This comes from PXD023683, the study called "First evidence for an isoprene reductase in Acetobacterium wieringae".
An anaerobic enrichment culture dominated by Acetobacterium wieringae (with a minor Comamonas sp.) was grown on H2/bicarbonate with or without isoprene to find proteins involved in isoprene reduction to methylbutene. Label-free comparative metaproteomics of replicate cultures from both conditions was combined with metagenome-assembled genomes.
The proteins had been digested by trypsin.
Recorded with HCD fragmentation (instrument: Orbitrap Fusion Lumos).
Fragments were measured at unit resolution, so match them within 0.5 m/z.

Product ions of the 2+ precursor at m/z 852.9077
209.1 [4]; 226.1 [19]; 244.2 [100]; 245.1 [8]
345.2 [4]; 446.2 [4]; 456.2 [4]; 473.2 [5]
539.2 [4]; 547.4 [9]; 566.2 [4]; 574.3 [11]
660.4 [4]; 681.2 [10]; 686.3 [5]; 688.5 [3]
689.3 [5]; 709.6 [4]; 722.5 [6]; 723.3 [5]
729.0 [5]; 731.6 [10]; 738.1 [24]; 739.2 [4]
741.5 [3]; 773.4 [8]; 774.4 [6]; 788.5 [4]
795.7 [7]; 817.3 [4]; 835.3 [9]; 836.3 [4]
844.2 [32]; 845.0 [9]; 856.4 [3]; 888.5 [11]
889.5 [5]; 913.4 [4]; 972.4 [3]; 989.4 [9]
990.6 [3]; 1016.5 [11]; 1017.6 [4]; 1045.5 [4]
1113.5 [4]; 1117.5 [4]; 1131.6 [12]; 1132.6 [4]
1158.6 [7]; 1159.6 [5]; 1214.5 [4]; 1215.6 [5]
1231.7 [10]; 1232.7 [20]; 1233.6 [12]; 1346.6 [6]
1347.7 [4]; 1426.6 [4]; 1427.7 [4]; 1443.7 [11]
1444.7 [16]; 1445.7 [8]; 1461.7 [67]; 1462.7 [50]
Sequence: DDNKTDKNNITSDPK (prob. 0.99)
Modifications: none
Calculated mass: 1703.7962 Da
Error: +2.7 ppm
Bonds covered: 12 of 14
Residues whose order the peaks leave open: P14-K15
Marked peaks: {"y2-H2O": 226.1, "y2": 244.2, "b3": 345.2, "y4": 446.2, "b4-NH3": 456.2, "b4": 473.2, "y5": 547.4, "b5": 574.3, "y6": 660.4, "y12++": 681.2, "b6": 689.3, "b13++": 731.6, "y13++": 738.1, "y14++": 795.7, "b7": 817.3, "p-H2O++": 844.2, "y8": 888.5, "y8 13C": 889.5, "b8-H2O": 913.4, "y9": 1016.5, "b9": 1045.5, "y10-H2O": 1113.5, "y10": 1131.6, "y10 13C": 1132.6, "b10": 1158.6, "b10 13C": 1159.6, "y11-NH3": 1215.6, "a11": 1231.7, "y11": 1232.7, "y11 13C": 1233.6, "b12": 1346.6, "b12 13C": 1347.7, "b13-H2O": 1443.7, "b13-NH3": 1444.7, "b13-NH3 13C": 1445.7, "b13": 1461.7, "b13 13C": 1462.7}